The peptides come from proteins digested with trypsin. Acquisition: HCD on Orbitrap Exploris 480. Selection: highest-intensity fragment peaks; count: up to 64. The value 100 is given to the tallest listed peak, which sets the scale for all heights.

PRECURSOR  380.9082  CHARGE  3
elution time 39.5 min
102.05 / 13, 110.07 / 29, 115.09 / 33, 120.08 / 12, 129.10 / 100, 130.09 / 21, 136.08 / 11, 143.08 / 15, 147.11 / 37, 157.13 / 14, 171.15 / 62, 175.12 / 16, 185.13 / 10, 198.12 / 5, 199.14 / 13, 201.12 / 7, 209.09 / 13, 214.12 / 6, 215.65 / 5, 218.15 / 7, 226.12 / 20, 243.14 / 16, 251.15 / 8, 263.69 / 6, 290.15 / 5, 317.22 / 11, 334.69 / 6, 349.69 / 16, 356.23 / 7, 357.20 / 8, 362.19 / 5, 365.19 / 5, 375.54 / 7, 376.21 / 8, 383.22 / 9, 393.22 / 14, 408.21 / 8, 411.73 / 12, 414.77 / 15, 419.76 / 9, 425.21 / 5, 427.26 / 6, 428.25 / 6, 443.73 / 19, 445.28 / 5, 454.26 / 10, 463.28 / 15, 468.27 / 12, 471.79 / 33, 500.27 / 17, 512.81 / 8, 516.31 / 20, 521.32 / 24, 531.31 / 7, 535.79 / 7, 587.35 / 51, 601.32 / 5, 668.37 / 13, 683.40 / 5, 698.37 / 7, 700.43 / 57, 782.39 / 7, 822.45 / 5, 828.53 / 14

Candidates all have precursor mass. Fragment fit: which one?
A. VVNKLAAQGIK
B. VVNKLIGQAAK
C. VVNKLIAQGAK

The answer is A. Matched b and y ion counts: 11 for A, 9 for B and 9 for C.

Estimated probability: 99%
Explained peaks: 147.11 = y1; 317.22 = y3; 445.28 = y4; 516.31 = y5; 587.35 = y6; 700.43 = y7; 828.53 = y8; 414.77 = y8++; 471.79 = y9++; 521.32 = y10++; 199.14 = b2; 129.10 = y1-H2O; 130.09 = y1-NH3; 427.26 = y4-H2O; 428.25 = y4-NH3; 463.28 = y9-NH3++; 512.81 = y10-NH3++; 171.15 = a2; 115.09 = AA-CO internal; 143.08 = AA internal; 157.13 = LA-CO internal; 185.13 = LA internal; 214.12 = VN internal; 243.14 = NK internal; 356.23 = NKL internal